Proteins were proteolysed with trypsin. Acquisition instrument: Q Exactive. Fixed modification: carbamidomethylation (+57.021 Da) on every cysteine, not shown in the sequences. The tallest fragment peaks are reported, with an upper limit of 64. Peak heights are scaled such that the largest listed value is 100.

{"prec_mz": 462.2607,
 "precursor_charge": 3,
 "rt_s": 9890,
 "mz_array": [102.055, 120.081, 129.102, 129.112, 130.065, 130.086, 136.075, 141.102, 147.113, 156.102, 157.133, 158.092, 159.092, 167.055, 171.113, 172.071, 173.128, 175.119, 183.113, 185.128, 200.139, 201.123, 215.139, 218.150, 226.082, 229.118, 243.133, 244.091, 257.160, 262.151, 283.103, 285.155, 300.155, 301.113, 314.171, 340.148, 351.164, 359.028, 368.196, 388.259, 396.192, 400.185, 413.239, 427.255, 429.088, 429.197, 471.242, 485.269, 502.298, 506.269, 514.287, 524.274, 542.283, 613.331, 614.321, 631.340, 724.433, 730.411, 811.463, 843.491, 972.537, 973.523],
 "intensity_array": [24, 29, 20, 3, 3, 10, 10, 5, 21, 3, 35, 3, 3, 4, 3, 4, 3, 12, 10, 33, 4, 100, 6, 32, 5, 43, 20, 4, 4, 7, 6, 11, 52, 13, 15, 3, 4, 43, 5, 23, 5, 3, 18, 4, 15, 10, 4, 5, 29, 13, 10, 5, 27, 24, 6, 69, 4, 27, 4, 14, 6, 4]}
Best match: DLALELVENGLAK
Reliability: 0.99
Chemical formula: C61H105N15O21
Theoretical neutral mass: 1383.7609 Da
Share of listed intensity explained: 78%
Observed mass: 1383.760 Da
Peak assignments: imm E = 102.055, y(1)-H2O = 129.102, y(1)-NH3 = 130.086, y(1) = 147.113, internal-LA-CO = 157.133, internal-GL = 171.113, internal-NG = 172.071, internal-LA = 185.128, y(2)-H2O = 200.139, a(2) = 201.123, internal-LE-CO = 215.139, y(2) = 218.150, internal-EN-H2O = 226.082, b(2) = 229.118, internal-LE = 243.133, internal-EN = 244.091, internal-ENG-H2O = 283.103, internal-NGL = 285.155, b(3) = 300.155, internal-ENG = 301.113, internal-ALE = 314.171, y(4) = 388.259, internal-VENG = 400.185, b(4) = 413.239, internal-LALE = 427.255, internal-ELVE = 471.242, y(5)-NH3 = 485.269, y(5) = 502.298, a(5) = 514.287, b(5)-H2O = 524.274, b(5) = 542.283, y(6)-H2O = 613.331, y(6)-NH3 = 614.321, y(6) = 631.340, y(7) = 730.411, y(8) = 843.491, y(9) = 972.537